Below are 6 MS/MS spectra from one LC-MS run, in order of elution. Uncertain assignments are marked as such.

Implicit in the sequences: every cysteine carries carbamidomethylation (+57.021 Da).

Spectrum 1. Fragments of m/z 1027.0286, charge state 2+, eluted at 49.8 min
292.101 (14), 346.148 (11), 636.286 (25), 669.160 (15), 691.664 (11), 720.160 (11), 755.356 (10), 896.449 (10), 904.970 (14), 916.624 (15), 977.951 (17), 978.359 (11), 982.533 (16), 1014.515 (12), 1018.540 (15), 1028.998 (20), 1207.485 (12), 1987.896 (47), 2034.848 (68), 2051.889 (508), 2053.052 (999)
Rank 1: HKGDAAIGILELQASGTEDK (confidence 60%)
Labelled peaks: y6+ 636.286, b18++ 896.449, prec+ 2053.052

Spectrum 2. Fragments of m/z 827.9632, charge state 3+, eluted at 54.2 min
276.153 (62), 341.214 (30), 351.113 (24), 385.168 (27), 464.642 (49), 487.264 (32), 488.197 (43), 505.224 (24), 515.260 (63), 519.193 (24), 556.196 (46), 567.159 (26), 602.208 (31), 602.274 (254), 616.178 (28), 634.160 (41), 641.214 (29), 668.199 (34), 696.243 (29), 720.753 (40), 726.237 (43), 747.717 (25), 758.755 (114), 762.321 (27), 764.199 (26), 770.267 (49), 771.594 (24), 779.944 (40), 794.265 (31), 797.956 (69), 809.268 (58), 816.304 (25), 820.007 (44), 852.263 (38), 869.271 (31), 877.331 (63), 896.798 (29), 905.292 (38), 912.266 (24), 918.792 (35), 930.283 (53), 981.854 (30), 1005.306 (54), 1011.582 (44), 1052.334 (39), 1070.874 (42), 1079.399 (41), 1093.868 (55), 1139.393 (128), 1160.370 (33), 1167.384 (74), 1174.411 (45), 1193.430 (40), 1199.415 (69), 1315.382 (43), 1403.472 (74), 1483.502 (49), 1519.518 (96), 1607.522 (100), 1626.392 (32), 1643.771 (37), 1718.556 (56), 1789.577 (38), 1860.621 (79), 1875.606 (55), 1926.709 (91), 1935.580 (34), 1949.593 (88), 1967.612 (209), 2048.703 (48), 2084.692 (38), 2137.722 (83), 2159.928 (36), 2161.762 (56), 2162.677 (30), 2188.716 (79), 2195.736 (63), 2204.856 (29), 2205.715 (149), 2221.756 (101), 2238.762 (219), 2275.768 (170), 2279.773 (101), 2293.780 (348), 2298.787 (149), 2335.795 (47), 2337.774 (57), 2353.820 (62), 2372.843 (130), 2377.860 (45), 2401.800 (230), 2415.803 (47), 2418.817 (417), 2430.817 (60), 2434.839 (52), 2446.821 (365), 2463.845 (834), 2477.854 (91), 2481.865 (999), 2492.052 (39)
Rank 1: WGSGM[Oxidation]CAEFCSNDSDCPNDEK (confidence 90%)
Modifications: oxidation on M5; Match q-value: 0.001; Order not fixed by the main ion series: W1-G2, S3-F9, C10-S11, D13-S14, N18-D19
Labelled peaks: y2+ 276.153, y4+ 505.224, y5+ 602.274, y6+ 762.321, y7+ 877.331, y9+ 1079.399, y10+ 1193.430, y12++ 720.753, y19+ 2238.762, b12+ 1403.472, b20+ 2335.795, y4-NH3+ 488.197, y19-NH3+ 2221.756, y20-H2O++ 1139.393, b19-H2O+ 2188.716, prec+ 2481.865

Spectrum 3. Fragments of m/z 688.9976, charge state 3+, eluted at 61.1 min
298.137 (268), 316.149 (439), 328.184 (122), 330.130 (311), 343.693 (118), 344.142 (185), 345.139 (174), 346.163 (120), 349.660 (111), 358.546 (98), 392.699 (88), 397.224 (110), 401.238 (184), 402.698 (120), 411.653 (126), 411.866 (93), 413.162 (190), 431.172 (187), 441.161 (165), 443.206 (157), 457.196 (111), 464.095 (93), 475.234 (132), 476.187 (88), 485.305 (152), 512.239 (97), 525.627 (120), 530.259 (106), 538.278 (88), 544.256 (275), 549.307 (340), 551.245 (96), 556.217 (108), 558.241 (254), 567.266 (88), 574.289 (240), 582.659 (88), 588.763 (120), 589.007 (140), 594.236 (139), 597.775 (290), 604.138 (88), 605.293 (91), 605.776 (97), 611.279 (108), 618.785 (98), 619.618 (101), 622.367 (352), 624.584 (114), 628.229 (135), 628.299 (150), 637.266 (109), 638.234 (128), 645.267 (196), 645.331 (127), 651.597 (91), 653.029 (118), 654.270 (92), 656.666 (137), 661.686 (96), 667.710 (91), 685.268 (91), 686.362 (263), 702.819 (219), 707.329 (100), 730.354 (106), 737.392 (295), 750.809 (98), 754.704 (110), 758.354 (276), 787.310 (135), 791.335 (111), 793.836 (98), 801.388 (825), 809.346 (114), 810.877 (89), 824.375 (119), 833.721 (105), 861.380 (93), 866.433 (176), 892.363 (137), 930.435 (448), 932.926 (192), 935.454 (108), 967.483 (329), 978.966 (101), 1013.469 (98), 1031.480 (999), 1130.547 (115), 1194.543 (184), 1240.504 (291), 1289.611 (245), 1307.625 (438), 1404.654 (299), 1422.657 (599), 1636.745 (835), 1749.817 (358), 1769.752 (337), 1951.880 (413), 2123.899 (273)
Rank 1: ISDIDVDLYTEDHGVM[Oxidation]VK (confidence 99%)
Modifications: oxidation on M16; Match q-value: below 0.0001; Order not fixed by the main ion series: G14-K18
Labelled peaks: y5+ 549.307, y6+ 686.362, y7+ 801.388, y8+ 930.435, y9+ 1031.480, y10+ 1194.543, y10++ 597.775, y11+ 1307.625, y12+ 1422.657, y14+ 1636.745, y15+ 1749.817, y16++ 932.926, y17+ 1951.880, b3+ 316.149, b5+ 544.256, b7+ 758.354, y5-CH4SO+ 485.305, y6-CH4SO+ 622.367, y7-CH4SO+ 737.392, y8-CH4SO+ 866.433, y9-CH4SO+ 967.483, y9-H2O+ 1013.469, y10-CH4SO+ 1130.547, y10-H2O++ 588.763, y11-H2O+ 1289.611, y12-H2O+ 1404.654, y12-H2O++ 702.819, b3-H2O+ 298.137, a7+ 730.354, internal IDV 328.184, internal DVD 330.130, internal DID 344.142, internal SDID 431.172

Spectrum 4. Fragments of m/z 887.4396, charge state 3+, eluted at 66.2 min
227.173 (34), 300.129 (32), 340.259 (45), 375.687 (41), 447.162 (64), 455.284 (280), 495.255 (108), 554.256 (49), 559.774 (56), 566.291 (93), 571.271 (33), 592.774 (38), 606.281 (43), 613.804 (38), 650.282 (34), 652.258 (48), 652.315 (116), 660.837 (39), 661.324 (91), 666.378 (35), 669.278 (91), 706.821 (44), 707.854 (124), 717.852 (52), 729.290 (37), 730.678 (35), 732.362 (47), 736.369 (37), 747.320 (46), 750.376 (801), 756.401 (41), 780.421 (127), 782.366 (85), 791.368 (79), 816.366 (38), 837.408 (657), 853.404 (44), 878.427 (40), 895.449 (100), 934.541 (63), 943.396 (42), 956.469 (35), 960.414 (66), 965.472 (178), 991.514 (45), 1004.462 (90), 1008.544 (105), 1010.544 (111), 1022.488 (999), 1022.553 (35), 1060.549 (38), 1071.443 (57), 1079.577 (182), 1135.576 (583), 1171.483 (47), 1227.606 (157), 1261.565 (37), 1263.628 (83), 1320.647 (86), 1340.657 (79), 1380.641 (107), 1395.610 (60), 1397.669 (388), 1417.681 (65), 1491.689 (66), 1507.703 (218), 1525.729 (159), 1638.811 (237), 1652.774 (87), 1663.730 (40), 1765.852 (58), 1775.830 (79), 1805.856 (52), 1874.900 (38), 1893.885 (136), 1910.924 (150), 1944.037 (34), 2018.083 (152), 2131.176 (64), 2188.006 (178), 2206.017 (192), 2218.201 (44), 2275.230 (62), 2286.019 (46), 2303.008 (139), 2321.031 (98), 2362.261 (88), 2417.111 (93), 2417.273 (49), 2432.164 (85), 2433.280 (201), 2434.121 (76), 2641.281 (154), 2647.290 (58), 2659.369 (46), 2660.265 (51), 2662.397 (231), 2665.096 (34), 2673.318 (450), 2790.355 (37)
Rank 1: LLIDPNNDLAM[Oxidation]NGQLGQSPSAGYQK (confidence 99%)
Modifications: oxidation on M11; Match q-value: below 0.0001; Order not fixed by the main ion series: P5-N6, P19-S20, G22-K25
Labelled peaks: y4+ 495.255, y5+ 566.291, y7+ 750.376, y7++ 375.687, y8+ 837.408, y9+ 965.472, y10+ 1022.488, y11+ 1135.576, y12+ 1263.628, y13+ 1320.647, y13++ 660.837, y14++ 717.852, y15++ 791.368, y16+ 1652.774, y17+ 1765.852, y21+ 2206.017, y22+ 2321.031, y23+ 2434.121, b2+ 227.173, b3+ 340.259, b4+ 455.284, b6+ 666.378, b7+ 780.421, b8+ 895.449, b9+ 1008.544, b10+ 1079.577, b12+ 1340.657, b13+ 1397.669, b14+ 1525.729, b15+ 1638.811, b18+ 1910.924, y7-H2O+ 732.362, y11-NH3++ 559.774, y13-NH3++ 652.315, y14-NH3+ 1417.681, y15-H2O++ 782.366, y21-H2O+ 2188.006, y22-H2O+ 2303.008, y23-NH3+ 2417.111, b8-NH3+ 878.427, b9-NH3+ 991.514, b13-NH3+ 1380.641, b14-H2O+ 1507.703, b18-NH3+ 1893.885, internal NGQ 300.129, internal M[Oxidation]NGQ 447.162, internal PNNDL 554.256
Probably mixed in: VEASGSIIIVDRPDPPTQLQVSDPK, charge 3, m/z 887.81; its peaks: y18+ 2018.083, y19+ 2131.176, y20+ 2218.201, y21+ 2275.230, y22+ 2362.261, y23+ 2433.280

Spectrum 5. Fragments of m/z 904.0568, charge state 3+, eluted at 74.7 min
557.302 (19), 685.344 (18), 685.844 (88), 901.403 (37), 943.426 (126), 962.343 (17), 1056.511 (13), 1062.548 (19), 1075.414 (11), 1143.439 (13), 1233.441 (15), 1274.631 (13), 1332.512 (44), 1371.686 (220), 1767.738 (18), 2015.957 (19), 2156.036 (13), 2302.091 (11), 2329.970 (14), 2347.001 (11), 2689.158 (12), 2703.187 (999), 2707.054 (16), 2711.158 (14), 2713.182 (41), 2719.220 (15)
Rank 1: SQFPESWM[Oxidation]WEDTNLPECPAQNK (confidence 60%)
Labelled peaks: y5+ 557.302, y8+ 943.426, y9+ 1056.511, b14+ 1767.738, y19-H2O+ 2329.970

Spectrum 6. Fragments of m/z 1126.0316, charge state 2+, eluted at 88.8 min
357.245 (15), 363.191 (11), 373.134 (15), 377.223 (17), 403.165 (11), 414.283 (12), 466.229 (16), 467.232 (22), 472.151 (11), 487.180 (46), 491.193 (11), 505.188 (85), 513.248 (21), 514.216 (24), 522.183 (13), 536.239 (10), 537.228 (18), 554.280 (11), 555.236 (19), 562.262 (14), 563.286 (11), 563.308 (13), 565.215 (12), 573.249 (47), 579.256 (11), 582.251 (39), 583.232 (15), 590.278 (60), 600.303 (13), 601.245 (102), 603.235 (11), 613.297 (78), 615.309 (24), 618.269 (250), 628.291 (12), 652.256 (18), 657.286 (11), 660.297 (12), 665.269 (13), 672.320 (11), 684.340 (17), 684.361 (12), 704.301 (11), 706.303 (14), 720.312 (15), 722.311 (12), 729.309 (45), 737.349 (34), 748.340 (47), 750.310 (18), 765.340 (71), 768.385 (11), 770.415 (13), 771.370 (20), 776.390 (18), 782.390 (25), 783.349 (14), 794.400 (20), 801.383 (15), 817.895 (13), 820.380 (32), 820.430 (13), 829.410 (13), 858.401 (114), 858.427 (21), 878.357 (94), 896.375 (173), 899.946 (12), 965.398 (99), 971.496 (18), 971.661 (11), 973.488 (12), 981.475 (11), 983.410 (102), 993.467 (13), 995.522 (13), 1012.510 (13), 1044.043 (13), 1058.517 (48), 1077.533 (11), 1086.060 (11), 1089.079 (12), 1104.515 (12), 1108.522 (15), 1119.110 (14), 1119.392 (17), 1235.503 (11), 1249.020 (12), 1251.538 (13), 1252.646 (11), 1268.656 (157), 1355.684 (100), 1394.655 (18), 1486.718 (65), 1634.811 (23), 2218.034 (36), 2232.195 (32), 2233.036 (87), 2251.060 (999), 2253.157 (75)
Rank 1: SSESNIFMSPISISSAFAM[Oxidation]TK (confidence 99%)
Modifications: oxidation on M19; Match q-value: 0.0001; Order not fixed by the main ion series: S1-N5, P10-I11, A18-K21
Labelled peaks: y4+ 466.229, y5+ 613.297, y6+ 684.340, y7+ 771.370, y8+ 858.401, y9+ 971.496, y10+ 1058.517, y12+ 1268.656, y13+ 1355.684, y14+ 1486.718, b5+ 505.188, b6+ 618.269, b7+ 765.340, b8+ 896.375, b9+ 983.410, y8-CH4SO+ 794.400, b4-H2O+ 373.134, b5-H2O+ 487.180, b6-NH3+ 601.245, b8-H2O+ 878.357, b9-H2O+ 965.398, a6+ 590.278, a7+ 737.349, prec+ 2251.060

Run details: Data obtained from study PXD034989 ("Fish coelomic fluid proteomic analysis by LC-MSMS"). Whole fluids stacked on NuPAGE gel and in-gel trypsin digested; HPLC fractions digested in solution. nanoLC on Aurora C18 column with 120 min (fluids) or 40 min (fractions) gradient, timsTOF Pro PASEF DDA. Protein digestion was performed with trypsin. Recorded on timsTOF Pro.